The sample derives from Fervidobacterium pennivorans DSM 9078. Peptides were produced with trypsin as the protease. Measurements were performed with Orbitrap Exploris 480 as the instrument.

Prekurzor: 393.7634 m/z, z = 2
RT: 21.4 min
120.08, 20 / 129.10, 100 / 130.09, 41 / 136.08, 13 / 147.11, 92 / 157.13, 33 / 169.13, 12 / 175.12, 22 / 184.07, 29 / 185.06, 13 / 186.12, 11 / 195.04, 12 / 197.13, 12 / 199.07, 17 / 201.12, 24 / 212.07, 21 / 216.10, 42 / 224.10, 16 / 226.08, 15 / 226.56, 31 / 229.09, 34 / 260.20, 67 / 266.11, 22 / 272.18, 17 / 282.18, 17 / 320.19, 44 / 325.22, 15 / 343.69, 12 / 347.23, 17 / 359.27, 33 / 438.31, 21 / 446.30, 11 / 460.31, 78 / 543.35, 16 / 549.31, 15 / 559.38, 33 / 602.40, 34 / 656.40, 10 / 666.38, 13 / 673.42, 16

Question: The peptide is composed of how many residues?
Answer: Number of residues: 7.

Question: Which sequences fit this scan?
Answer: LARSVLK (confidence 99%)

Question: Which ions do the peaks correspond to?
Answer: 129.10 -> y1-H2O; 130.09 -> y1-NH3; 147.11 -> y1; 157.13 -> a2; 260.20 -> y2; 359.27 -> y3; 446.30 -> y4; 602.40 -> y5

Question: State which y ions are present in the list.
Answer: y1, y2, y3, y4 and y5.